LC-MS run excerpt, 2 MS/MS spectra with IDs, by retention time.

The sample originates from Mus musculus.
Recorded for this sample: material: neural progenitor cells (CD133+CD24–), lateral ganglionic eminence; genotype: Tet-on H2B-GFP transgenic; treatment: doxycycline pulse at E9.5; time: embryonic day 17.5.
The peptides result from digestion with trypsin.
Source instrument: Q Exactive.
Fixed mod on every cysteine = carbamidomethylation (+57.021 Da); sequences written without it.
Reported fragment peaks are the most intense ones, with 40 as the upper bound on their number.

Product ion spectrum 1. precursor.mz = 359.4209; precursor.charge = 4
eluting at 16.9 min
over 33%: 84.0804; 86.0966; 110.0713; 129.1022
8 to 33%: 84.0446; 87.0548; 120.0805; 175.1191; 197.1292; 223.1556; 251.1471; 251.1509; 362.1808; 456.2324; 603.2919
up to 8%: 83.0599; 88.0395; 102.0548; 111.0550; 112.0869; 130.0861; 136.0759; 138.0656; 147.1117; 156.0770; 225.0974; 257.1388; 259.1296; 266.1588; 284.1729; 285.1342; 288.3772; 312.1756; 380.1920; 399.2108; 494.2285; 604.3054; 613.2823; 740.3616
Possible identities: {"HLENNSHFGSHR": 0.99}
Observed mass: 1433.654 Da
Assigned peaks: 84.0446 (immonium E-18) | 86.0966 (immonium L/I) | 87.0548 (immonium N) | 102.0548 (immonium E) | 110.0713 (immonium H) | 112.0869 (immonium R-17) | 120.0805 (immonium F) | 175.1191 (y1) | 223.1556 (a2) | 225.0974 (internal SH) | 251.1509 (b2) | 257.1388 (internal HF-28) | 285.1342 (internal HF) | 312.1756 (y2) | 362.1808 (b3-18) | 380.1920 (b3) | 399.2108 (y3) | 456.2324 (y4) | 494.2285 (b4) | 603.2919 (y5) | 740.3616 (y6)

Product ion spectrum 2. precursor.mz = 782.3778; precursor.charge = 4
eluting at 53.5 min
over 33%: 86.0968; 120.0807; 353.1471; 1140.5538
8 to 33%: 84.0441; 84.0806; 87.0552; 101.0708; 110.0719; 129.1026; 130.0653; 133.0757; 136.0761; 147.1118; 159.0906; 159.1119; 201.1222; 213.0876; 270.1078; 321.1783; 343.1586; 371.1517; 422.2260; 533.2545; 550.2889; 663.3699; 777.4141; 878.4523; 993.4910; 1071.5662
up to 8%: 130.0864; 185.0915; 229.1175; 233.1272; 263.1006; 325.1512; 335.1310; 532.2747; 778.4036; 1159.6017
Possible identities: {"KGDVVHCWYTGTLPDGTVFDTNIQTSSK": 0.90}
Observed mass: 3125.482 Da
Assigned peaks: 84.0441 (immonium Q-17) | 84.0806 (immonium K-17) | 86.0968 (immonium L/I) | 87.0552 (immonium N) | 101.0708 (immonium Q) | 110.0719 (immonium H) | 120.0807 (immonium F) | 129.1026 (y1-18) | 130.0864 (y1-17) | 136.0761 (immonium Y) | 147.1118 (y1) | 159.0906 (immonium W) | 185.0915 (internal PD-28) | 201.1222 (internal TV) | 213.0876 (internal PD) | 270.1078 (internal PDG) | 321.1783 (y3) | 422.2260 (y4) | 532.2747 (y5-18) | 533.2545 (y5-17) | 550.2889 (y5) | 663.3699 (y6) | 777.4141 (y7) | 878.4523 (y8) | 993.4910 (y9) | 1140.5538 (y10)